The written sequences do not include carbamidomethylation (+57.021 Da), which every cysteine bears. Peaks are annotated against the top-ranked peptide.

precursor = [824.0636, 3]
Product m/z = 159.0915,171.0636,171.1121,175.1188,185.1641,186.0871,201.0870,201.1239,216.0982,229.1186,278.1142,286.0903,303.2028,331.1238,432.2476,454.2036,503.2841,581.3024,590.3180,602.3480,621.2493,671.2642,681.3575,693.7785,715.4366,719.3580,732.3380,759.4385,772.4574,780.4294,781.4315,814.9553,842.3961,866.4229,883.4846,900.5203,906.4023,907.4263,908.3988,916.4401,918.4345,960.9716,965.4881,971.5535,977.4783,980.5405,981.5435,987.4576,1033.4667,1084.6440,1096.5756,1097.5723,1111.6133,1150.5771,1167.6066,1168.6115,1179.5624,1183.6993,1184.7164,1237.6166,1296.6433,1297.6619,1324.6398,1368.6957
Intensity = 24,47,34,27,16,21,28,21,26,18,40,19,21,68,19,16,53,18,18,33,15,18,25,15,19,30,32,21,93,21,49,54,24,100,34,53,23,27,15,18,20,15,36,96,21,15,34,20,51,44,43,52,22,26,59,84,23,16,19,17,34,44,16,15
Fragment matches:
590.3180  y5
719.3580  y6
866.4229  y7
965.4881  y8
1150.5771  y10
1237.6166  y11
1324.6398  y12
171.1121  b2
732.3380  b7
918.4345  b9
1033.4667  b10
454.2036  b5-H2O
ID: LGPGM[Oxidation]M[Oxidation]ISVDLSSGQVFENTEVK (high)
PTMs: oxidation on M5 and oxidation on M6
Theoretical neutral mass: 2469.1767 Da
Neutral mass: 2469.169 Da

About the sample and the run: The biological source of the sample is Nicotiana benthamiana. Cleaved with trypsin. Spectra from Q Exactive, fragmentation method HCD.